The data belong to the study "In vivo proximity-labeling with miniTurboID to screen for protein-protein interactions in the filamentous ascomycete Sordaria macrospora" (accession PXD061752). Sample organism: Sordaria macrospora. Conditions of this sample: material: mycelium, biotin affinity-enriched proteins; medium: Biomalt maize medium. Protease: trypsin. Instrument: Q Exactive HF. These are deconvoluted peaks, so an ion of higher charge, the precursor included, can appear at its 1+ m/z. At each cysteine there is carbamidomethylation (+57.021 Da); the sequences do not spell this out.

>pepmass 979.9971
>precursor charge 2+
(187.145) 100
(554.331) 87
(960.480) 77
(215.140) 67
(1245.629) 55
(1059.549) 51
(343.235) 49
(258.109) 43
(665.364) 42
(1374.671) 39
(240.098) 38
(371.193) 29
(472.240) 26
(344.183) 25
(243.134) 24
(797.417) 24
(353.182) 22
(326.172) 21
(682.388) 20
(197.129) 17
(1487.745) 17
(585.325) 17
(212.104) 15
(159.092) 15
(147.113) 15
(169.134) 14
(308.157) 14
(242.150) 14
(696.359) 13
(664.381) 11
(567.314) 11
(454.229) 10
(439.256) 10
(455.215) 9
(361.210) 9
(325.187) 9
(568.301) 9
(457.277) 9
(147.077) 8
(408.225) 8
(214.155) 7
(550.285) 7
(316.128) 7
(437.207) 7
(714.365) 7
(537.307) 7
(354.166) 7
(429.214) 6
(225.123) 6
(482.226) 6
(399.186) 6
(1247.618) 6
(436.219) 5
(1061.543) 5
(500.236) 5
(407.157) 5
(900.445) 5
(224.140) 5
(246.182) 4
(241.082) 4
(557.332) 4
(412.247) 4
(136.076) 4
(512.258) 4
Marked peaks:
- 147.11: y1
- 246.18: y2
- 343.24: y3
- 457.28: y4
- 554.33: y5
- 682.39: y6
- 797.42: y7
- 960.48: y8
- 1059.55: y9
- 1245.63: y10
- 1374.67: y11
- 1487.75: y12
- 215.14: b2
- 344.18: b3
- 472.24: b4
- 585.33: b5
- 714.37: b6
- 900.45: b7
- 537.31: y5-NH3
- 665.36: y6-NH3
- 197.13: b2-H2O
- 326.17: b3-H2O
- 454.23: b4-H2O
- 455.22: b4-NH3
- 567.31: b5-H2O
- 568.30: b5-NH3
- 696.36: b6-H2O
- 187.15: a2
- 557.33: a5
- 212.10: int PN
- 214.16: int QL-CO
- 225.12: int LE-H2O
- 240.10: int EQ-H2O
- 242.15: int QL
- 243.13: int LE
- 258.11: int EQ
- 316.13: int EW
- 353.18: int LEQ-H2O
- 371.19: int LEQ
- 407.16: int YDQ
- 408.23: int PNPV
- 429.21: int LEW
- 500.24: int EQLE
- 136.08: imm(Y)
- 159.09: imm(W)
Possible peptides: {"TLEQLEWVYDQPNPVK": "99%"}
Calculated monoisotopic mass: 1957.9785 Da | Mass error: +0.6 ppm | Species: Sordaria macrospora | Neutral mass: 1957.980 Da | Order not shown by the fragments: T1-L2